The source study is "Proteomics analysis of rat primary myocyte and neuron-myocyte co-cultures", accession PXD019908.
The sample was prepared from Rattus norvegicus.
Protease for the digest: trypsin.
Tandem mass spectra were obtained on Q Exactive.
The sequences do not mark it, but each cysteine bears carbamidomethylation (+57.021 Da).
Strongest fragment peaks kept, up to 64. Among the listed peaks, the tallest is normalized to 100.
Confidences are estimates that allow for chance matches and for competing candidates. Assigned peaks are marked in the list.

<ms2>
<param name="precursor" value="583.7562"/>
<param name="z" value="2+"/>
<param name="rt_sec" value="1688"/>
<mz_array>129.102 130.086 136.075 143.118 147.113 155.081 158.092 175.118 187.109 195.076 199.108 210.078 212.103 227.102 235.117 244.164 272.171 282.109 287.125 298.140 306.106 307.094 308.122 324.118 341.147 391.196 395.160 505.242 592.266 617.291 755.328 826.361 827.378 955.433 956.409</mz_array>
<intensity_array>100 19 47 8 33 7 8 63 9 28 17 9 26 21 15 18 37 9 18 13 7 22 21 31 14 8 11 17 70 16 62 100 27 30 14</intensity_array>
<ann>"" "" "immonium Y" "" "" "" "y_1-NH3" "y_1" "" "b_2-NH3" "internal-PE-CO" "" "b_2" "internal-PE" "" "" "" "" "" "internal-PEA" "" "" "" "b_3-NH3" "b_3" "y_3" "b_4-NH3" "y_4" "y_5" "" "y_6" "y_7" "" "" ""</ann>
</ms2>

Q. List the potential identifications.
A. NPEAYSNSER, 0.99

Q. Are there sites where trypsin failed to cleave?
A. The peptide contains none.